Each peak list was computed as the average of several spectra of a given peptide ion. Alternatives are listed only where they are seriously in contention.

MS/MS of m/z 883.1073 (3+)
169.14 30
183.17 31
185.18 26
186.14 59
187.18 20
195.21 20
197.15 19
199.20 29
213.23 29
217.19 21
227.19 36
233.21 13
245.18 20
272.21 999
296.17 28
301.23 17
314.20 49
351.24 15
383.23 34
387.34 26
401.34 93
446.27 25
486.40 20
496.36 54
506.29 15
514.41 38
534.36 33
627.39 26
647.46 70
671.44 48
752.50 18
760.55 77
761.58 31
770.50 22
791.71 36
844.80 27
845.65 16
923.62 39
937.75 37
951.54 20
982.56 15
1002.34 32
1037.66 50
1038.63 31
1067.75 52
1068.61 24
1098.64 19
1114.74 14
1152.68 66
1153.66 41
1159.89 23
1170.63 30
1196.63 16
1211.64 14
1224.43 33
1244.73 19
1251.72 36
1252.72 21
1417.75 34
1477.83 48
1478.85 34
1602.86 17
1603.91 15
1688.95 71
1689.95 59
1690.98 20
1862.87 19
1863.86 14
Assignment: TVEALMEGKPNPEVDNYLLFDPR (99%)
Modified residues: none
Monoisotopic mass: 2646.3000 Da
Matched intensity: 64%
Ion assignments: 183.17 = b2-H2O, 272.21 = y2, 383.23 = b4-H2O, 387.34 = y3, 401.34 = b4, 486.40 = a5, 496.36 = b5-H2O, 514.41 = b5, 534.36 = y4, 627.39 = b6-H2O, 647.46 = y5, 760.55 = y6, 761.58 = y6 M+1, 923.62 = y7, 937.75 = y16 2+, 1002.34 = y17 2+, 1037.66 = y8, 1067.75 = y18 2+, 1159.89 = y20 2+, 1170.63 = b11, 1224.43 = y21 2+, 1251.72 = y10, 1252.72 = y10 M+1, 1688.95 = y14, 1689.95 = y14 M+1

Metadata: Sample: Zea mays. The spectra were recorded with HCD fragmentation. Low-resolution MS/MS; allow 0.5 m/z on fragment masses.